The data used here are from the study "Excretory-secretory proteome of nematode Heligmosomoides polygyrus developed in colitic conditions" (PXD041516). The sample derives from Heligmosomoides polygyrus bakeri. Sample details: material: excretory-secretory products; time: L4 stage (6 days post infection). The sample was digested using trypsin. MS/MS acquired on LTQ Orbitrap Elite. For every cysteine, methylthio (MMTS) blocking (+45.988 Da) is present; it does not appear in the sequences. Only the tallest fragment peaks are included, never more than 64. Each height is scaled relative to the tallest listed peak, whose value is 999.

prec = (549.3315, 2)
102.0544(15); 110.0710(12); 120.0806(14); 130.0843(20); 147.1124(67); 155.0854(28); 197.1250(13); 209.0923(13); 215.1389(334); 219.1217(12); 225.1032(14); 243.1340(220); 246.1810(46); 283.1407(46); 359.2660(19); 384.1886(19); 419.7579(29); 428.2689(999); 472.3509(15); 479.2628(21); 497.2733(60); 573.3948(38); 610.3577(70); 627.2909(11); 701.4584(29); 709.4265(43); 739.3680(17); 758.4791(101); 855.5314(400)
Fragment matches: 147.1124 y_1 | 246.1810 y_2 | 359.2660 y_3 | 472.3509 y_4 | 573.3948 y_5 | 701.4584 y_6 | 758.4791 y_7 | 855.5314 y_8 | 428.2689 y_8++ | 243.1340 b_2 | 130.0843 y_1-NH3 | 419.7579 y_8-NH3++ | 215.1389 a_2 | 283.1407 internal PGQ | 384.1886 internal PGQT | 497.2733 internal PGQTL | 610.3577 internal PGQTLI | 102.0544 imm E
Best hit: IEPGQTLIVK, firm
Modifications: none
Error: -0.7 ppm
Intensity explained: 93%
Bonds covered: 8 of 9
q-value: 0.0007
Residues whose order the peaks leave open: I1-E2